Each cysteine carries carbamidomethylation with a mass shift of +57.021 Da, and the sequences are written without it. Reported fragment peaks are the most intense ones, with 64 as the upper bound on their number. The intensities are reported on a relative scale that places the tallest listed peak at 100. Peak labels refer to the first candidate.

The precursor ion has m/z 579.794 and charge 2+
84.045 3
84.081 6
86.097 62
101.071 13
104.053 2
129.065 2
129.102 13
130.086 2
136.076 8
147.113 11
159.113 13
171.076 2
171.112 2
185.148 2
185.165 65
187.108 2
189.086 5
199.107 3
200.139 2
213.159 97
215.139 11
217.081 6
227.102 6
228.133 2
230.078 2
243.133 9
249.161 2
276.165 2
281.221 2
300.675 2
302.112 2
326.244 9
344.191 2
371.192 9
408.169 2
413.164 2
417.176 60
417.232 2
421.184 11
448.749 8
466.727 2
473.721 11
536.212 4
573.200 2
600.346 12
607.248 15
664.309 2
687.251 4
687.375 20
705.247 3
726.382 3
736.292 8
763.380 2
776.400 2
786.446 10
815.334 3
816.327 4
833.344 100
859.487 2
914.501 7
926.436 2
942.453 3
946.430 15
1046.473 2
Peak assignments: 84.045 = E-18 immonium; 84.081 = K-17 immonium; 86.097 = L/I immonium; 129.102 = y1-18; 130.086 = y1-17; 147.113 = y1; 185.165 = a2; 199.107 = int PE-28; 213.159 = b2; 227.102 = int PE; 326.244 = b3; 408.169 = y7-18(2+); 413.164 = int PEAD; 417.176 = y7(2+); 421.184 = y3; 473.721 = y8(2+); 536.212 = y4; 573.200 = int PEADC; 607.248 = y5; 736.292 = y6; 815.334 = y7-18; 816.327 = y7-17; 833.344 = y7; 946.430 = y8
Top hit: VIIPEADCNK - secure
Molecular formula: C49H83N13O17S
Theoretical neutral mass: 1157.5751 Da
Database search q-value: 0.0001
Observed mass: 1157.573 Da
Order taken from the database: V1-I2, C8-N9
Further peaks fit a co-eluting peptide: LEQVSPNLTR/2 at m/z 578.82, with 243.133 = b2; 276.165 = y2; 371.192 = b3; 600.346 = y5; 687.375 = y6; 786.446 = y7; 914.501 = y8

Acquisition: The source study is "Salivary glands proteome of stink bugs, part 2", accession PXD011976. The origin of the sample is Nezara viridula. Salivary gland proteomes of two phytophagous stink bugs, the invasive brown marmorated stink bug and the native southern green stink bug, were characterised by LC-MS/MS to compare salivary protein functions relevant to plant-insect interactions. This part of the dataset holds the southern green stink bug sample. The sample: material: salivary glands; sex and stage: mature female; extract: soluble protein extract, trypsin digest. Digested with trypsin. The mass spectrometer used for acquisition was Q Exactive Plus.